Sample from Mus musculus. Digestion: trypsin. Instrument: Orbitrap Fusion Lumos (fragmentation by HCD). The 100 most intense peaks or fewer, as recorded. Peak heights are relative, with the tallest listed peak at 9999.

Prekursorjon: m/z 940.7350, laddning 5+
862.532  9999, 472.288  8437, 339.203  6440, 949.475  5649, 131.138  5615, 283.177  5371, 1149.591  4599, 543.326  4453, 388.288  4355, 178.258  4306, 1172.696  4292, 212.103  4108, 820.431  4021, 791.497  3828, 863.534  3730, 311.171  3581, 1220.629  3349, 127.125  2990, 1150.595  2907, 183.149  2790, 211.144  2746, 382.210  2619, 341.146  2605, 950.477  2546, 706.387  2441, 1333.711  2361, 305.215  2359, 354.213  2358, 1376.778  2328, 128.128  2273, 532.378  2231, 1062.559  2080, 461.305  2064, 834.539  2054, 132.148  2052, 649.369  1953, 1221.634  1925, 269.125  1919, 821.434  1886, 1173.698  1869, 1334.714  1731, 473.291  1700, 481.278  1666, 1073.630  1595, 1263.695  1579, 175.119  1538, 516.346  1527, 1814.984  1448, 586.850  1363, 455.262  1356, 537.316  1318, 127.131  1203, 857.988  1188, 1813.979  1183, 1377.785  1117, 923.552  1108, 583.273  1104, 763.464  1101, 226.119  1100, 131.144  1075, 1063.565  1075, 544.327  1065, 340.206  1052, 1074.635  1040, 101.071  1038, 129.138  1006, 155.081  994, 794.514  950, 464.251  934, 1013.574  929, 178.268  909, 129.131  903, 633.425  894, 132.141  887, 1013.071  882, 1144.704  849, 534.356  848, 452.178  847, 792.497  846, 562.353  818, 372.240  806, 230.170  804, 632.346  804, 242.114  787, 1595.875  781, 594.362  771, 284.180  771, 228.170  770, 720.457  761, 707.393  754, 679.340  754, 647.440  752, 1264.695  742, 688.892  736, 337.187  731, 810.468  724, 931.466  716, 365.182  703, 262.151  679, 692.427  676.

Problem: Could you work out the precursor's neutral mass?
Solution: First m/z − 1.00728, then × 5: 4698.639 Da.

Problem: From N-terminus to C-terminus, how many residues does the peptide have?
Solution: 39 residues.

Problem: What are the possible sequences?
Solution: VK[TMTpro]TSAAPGGVPLQPQDLEFTK[TMTpro]LPNGLVIASLENYAPLSR 99%

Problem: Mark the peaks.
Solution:
862.532 → b6
472.288 → y4
339.203 → int(PLQ)
949.475 → y8
131.138 → reporter
1149.591 → y10
543.326 → y5
1172.696 → b10
212.103 → int(PN)
820.431 → y7
791.497 → b5
863.534 → b6 isotope
311.171 → int(PGGV)
1220.629 → y11
127.125 → reporter
1150.595 → y10 isotope
183.149 → int(PL-CO)
211.144 → int(PL)
382.210 → int(LPNG)
341.146 → int(PQD)
950.477 → y8 isotope
706.387 → y6
1333.711 → y12
305.215 → cleaved tag
128.128 → reporter
532.378 → b2
1062.559 → y9
834.539 → a6
132.148 → reporter
1221.634 → y11 isotope
269.125 → int(PNG)
821.434 → y7 isotope
1173.698 → b10 isotope
1334.714 → y12 isotope
473.291 → y4 isotope
481.278 → int(PNGLV)
1073.630 → b9
175.119 → y1
516.346 → int(K[TMTpro]T-H2O)
1814.984 → y17 isotope
586.850 → b10(2+)
455.262 → y4-NH3
537.316 → b9(2+)
127.131 → reporter
1813.979 → y17
583.273 → int(PQDLE)
226.119 → int(QP)
131.144 → reporter
1063.565 → y9 isotope
544.327 → y5 isotope
340.206 → int(PLQ) isotope
1074.635 → b9 isotope
101.071 → imm Q
129.138 → reporter
155.081 → int(PG)
794.514 → int(FTK[TMTpro]L)
129.131 → reporter
633.425 → b3
132.141 → reporter
1144.704 → a10
534.356 → int(K[TMTpro]T)
792.497 → b5 isotope
594.362 → int(PNGLVI)
720.457 → b4
707.393 → y6 isotope
679.340 → int(PLQPQD)
647.440 → int(TK[TMTpro]L)
810.468 → int(EFTK[TMTpro])
931.466 → y8-H2O
262.151 → y2
692.427 → int(K[TMTpro]TSA)

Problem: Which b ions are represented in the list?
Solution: b2, b3, b4, b5, b6, b9 and b10.

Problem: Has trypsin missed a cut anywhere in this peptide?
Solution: 2 found, after K2 and K21.

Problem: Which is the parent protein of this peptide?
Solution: Cytochrome b-c1 complex subunit 2, mitochondrial (Uqcrc2, Q9DB77), residues 22 to 60.